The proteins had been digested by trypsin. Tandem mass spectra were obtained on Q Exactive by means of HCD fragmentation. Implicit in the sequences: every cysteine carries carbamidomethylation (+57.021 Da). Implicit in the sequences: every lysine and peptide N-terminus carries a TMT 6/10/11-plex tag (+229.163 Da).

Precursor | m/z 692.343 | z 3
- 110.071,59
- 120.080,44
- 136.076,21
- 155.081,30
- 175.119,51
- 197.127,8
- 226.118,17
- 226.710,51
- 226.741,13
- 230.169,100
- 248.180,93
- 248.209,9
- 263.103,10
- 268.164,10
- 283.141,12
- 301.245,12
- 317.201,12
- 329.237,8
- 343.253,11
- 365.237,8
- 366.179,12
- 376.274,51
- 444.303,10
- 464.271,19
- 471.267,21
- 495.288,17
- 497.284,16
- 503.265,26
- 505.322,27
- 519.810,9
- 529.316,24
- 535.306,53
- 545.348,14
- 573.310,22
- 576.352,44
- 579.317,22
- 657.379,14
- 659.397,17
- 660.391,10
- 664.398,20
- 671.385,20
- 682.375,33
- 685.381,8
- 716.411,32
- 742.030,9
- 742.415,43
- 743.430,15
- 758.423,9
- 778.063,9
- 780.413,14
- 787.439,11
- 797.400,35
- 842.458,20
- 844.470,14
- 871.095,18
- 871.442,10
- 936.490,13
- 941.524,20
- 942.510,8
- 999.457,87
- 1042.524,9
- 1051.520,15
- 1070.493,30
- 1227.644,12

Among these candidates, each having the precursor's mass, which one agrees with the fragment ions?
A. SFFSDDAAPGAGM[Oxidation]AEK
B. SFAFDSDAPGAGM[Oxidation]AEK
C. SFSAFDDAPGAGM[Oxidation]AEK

Answer: B
Matched b and y ions stand at 9 for A, 12 for B and 9 for C.

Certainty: 99%
Peak annotations:
mz,ion
120.080,immonium F
226.118,internal APG
230.169,intact tag
283.141,internal PGAG
317.201,b1
366.179,internal FAF
376.274,y1
464.271,b2
471.267,y8-CH4SO++
503.265,y8++
505.322,y2
535.306,b3
576.352,y3
659.397,y4-CH4SO
660.391,y4-CH4SO isotope
682.375,b4
716.411,y5-CH4SO
780.413,y5
787.439,y6-CH4SO
797.400,b5
844.470,y7-CH4SO
941.524,y8-CH4SO
999.457,b7
1070.493,b8